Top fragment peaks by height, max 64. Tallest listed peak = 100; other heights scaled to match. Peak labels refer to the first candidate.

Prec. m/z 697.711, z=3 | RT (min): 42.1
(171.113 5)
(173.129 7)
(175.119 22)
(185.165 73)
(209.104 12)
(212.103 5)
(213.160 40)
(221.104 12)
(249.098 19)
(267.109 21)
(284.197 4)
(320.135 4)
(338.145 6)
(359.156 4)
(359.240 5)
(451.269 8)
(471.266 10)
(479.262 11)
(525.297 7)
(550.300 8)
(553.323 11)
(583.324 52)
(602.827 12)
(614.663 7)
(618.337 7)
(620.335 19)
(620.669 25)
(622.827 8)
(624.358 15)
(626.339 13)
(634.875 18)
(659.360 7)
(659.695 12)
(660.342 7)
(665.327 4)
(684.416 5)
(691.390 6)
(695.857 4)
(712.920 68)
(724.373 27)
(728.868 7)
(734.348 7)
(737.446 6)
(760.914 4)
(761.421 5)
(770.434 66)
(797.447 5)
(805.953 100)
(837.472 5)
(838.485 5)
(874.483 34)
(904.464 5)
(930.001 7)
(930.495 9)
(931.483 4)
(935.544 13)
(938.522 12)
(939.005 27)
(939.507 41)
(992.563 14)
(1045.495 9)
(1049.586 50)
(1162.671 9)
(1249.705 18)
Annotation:
175.12	y1
359.24	y3
553.32	y5
624.36	y6
737.45	y7
838.49	y8
935.54	y9
992.56	y10
1049.59	y11
525.30	y11^2
1162.67	y12
1249.71	y13
760.91	y16^2
904.46	y19^2
213.16	b2
284.20	b3
931.48	y20-17^2
185.17	a2
212.10	int GGP
359.16	int ASAE
761.42	y16^2 13C
Shortlist:
  LVASAEGDVSIGGPTLAGHAIR (high, 99%)
Formula: C90H151N27O30 | Monoisotopic mass: 2090.1120 Da | Bonds covered: 14 of 21 | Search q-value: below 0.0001 | From protein: Bacterial bifunctional deaminase-reductase C-terminal domain-containing protein (FRAAL0887, Q0RSB1) | Order not shown by the fragments: L1-V2, S4-E6, G7-V9, G18-H19, A20-I21

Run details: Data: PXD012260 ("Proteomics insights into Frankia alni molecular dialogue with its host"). The sample was taken from Frankia alni ACN14a. Sample details: strain: ACN14a. Enzyme: trypsin. Instrument for these spectra: Q Exactive.